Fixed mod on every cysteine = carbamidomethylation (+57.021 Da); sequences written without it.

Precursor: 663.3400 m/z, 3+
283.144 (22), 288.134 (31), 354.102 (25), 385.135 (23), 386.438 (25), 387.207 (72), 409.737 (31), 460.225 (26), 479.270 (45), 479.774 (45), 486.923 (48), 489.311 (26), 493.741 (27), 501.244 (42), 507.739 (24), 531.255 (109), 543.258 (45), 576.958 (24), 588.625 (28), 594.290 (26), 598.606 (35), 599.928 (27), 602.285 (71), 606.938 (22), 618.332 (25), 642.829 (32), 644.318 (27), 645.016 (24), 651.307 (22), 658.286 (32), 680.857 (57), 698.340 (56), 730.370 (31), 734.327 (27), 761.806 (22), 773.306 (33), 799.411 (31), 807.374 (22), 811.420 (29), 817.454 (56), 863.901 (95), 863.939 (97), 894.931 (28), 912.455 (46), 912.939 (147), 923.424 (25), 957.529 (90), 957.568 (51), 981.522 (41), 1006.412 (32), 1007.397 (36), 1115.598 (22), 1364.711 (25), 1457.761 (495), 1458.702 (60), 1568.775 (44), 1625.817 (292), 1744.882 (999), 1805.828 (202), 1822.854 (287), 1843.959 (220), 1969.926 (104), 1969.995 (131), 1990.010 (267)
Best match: GSVFS[-18.0106]APSASGTPNKETAGLK, 35%
Measured neutral mass: 1986.998 Da
Fragment assignments:
283.144 22 ?
288.134 31 internal FS[-18.0106]A
354.102 25 ?
385.135 23 ?
386.438 25 ?
387.207 72 ?
409.737 31 ?
460.225 26 b5
479.270 45 y9^2+
479.774 45 y9^2+ isotope
486.923 48 ?
489.311 26 y5
493.741 27 ?
501.244 42 ?
507.739 24 ?
531.255 109 b6
543.258 45 ?
576.958 24 ?
588.625 28 ?
594.290 26 ?
598.606 35 ?
599.928 27 ?
602.285 71 ?
606.938 22 ?
618.332 25 ?
642.829 32 ?
644.318 27 ?
645.016 24 ?
651.307 22 ?
658.286 32 ?
680.857 57 y14^2+
698.340 56 ?
730.370 31 ?
734.327 27 ?
761.806 22 ?
773.306 33 ?
799.411 31 y17^2+
807.374 22 ?
811.420 29 ?
817.454 56 ?
863.901 95 ?
863.939 97 y18-H2O^2+
894.931 28 ?
912.455 46 b20-H2O^2+
912.939 147 b20-NH3^2+
923.424 25 ?
957.529 90 y9
957.568 51 ?
981.522 41 ?
1006.412 32 ?
1007.397 36 ?
1115.598 22 y11
1364.711 25 ?
1457.761 495 y15
1458.702 60 ?
1568.775 44 ?
1625.817 292 ?
1744.882 999 y18
1805.828 202 ?
1822.854 287 ?
1843.959 220 y19
1969.926 104 ?
1969.995 131 ?
1990.010 267 ?

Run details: Sample: Mus musculus. Enzyme: trypsin. Instrument: Q Exactive HF, CID.